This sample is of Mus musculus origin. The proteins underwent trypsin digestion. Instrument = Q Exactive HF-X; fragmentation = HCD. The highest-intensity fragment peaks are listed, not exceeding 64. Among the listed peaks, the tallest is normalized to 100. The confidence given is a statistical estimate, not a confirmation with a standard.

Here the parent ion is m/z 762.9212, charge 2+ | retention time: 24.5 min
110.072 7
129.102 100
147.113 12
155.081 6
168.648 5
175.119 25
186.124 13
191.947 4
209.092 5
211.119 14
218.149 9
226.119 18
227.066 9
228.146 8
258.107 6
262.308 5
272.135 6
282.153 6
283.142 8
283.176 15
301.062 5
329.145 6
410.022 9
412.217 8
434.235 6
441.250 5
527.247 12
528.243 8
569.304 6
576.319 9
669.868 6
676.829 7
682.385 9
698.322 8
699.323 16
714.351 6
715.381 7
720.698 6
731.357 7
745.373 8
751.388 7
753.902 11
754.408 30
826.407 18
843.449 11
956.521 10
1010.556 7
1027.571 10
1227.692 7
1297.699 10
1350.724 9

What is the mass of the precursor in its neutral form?
Computed: 1523.828 Da. Method: (m/z − 1.00728) × 2.

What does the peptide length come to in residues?
It contains 14 residues.

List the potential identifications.
ARAQAALQAQQVNR, 0.99

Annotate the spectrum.
175.119 -> y1; 211.119 -> b2-NH3; 228.146 -> b2; 272.135 -> y2-NH3; 282.153 -> b3-NH3; 441.250 -> b9²⁺; 569.304 -> b11²⁺; 715.381 -> y6; 753.902 -> p-H2O²⁺; 754.408 -> p-NH3²⁺; 826.407 -> y7-NH3; 843.449 -> y7; 956.521 -> y8; 1010.556 -> y9-NH3; 1027.571 -> y9; 1297.699 -> y12; 1350.724 -> b13

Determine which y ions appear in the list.
y1, y6, y7, y8, y9 and y12.

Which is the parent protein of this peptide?
Transcription initiation factor TFIID subunit 6 (Taf6, Q62311), residues 466 to 479.

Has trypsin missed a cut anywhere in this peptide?
Uncut after R2; total 1.

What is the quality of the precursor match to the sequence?
The calculated m/z is 762.9213, so the error is -0.1 ppm.